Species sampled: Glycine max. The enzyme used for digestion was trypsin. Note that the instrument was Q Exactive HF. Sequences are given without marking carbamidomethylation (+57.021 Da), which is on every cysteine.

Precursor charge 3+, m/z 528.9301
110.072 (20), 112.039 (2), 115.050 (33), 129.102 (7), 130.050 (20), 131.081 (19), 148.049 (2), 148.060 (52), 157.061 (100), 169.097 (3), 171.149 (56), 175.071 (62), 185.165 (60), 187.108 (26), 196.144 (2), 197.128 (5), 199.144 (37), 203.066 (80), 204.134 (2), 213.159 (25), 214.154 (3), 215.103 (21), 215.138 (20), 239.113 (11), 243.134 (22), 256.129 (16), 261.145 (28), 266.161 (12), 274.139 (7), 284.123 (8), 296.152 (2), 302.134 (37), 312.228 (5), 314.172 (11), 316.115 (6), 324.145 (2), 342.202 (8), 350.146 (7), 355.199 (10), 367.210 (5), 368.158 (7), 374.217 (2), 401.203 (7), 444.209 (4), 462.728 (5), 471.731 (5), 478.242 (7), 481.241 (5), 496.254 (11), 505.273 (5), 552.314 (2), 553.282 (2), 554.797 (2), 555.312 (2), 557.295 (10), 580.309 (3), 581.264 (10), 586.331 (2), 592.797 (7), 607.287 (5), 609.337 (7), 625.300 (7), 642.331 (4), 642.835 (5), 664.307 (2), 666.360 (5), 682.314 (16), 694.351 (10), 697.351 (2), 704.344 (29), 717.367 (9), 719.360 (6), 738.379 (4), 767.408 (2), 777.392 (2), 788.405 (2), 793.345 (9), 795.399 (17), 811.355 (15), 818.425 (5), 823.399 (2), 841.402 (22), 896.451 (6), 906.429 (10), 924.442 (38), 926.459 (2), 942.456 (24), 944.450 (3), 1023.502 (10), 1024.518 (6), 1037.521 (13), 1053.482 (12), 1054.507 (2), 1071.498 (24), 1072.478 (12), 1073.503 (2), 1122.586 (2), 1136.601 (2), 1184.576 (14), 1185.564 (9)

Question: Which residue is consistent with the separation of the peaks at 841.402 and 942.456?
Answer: Here the gap is 101.054, a match for threonine (T) with its residue mass of 101.048.

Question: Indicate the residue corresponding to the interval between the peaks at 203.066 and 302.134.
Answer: Measured gap 99.068 versus residue mass 99.068: a match to valine (V).

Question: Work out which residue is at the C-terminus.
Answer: Glutamate [E].

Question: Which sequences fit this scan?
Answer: SDVVIETHKEGEIE
Probability: 0.99
Could also be: none

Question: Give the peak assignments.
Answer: 203.066 is b2; 175.071 is a2; 185.165 is int VI-28; 171.149 is int VV-28; 148.060 is y1; 924.442 is y8-18; 199.144 is int VV; 302.134 is b3; 704.344 is y6; 261.145 is y2; 187.108 is int DV-28; 213.159 is int VI; 942.456 is y8; 1071.498 is y9; 841.402 is y7; 243.134 is y2-18; 215.103 is int DV; 130.050 is y1-18; 110.072 is H immonium; 1184.576 is y10; 266.161 is int HK; 1053.482 is y9-18; 239.113 is int TH; 314.172 is int DVV; 496.254 is int ETHK; 342.202 is int VIE; 284.123 is b3-18; 592.797 is y10(2+); 274.139 is a3; 368.158 is int ETH; 350.146 is int ETH-18; 401.203 is b4; 719.360 is b13(2+); 316.115 is int EGE; 367.210 is int THK; 481.241 is int IETH; 505.273 is b9(2+); 471.731 is y8(2+); 312.228 is int VVI; 642.835 is y11(2+) 13C; 462.728 is y8-18(2+); 444.209 is int KEGE; 642.331 is y11(2+); 823.399 is y7-18

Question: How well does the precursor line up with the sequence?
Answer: Theory gives m/z 528.9299; the error is then +0.4 ppm.